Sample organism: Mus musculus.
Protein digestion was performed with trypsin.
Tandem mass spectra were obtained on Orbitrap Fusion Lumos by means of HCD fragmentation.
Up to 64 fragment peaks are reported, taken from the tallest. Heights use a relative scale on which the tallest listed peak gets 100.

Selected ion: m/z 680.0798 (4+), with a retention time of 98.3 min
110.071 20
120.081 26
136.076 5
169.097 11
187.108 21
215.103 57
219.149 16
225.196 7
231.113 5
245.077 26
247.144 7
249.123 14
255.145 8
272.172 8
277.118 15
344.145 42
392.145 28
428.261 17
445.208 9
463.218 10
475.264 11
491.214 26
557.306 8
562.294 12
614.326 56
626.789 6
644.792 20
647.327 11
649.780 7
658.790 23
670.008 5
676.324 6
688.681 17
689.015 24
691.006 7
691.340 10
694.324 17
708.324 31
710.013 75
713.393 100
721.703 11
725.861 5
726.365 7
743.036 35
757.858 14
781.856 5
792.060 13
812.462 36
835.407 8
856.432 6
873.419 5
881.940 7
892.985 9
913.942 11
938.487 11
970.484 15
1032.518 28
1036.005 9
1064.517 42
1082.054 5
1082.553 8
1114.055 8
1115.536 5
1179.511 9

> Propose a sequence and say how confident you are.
{"VDEFVGMLDM[Oxidation]IRGDSSHVVGEGVPR": "99%"}

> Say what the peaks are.
- H immonium, 110.071
- F immonium, 120.081
- a2+, 187.108
- b2+, 215.103
- int(FV-CO), 219.149
- int(DE), 245.077
- int(FV), 247.144
- int(EF-CO), 249.123
- y2-NH3+, 255.145
- y2+, 272.172
- int(EF), 277.118
- b3+, 344.145
- int(DEF), 392.145
- y4+, 428.261
- a4+, 463.218
- y9++, 475.264
- b4+, 491.214
- y5+, 557.306
- y11++, 562.294
- y6+, 614.326
- y18+++, 647.327
- y19+++, 691.006
- y19+++ 13C, 691.340
- y20+++, 710.013
- y7+, 713.393
- y14++, 726.365
- y21+++, 743.036
- y22+++, 792.060
- y8+, 812.462
- y16++, 856.432
- y24+++, 873.419
- y17-CH4SO++, 881.940
- y17++, 913.942
- y18-CH4SO++, 938.487
- y18++, 970.484
- y20-CH4SO++, 1032.518
- y19++, 1036.005
- y20++, 1064.517
- y21-CH4SO++, 1082.054
- y21-CH4SO++ 13C, 1082.553
- y21++, 1114.055

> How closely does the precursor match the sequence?
We calculate m/z 680.0810, so the error is -1.8 ppm.

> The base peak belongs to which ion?
m/z 713.393 represents y7+, namely the last 7 residues (VGEGVPR), charge 1+.

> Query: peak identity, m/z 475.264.
m/z: 475.264 | Ion: y9++ | Description: the last 9 residues (HVVGEGVPR), charge 2+

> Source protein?
Biogenesis of lysosome-related organelles complex 1 subunit 4 (Bloc1s4, Q8VED2), residues 95 to 119.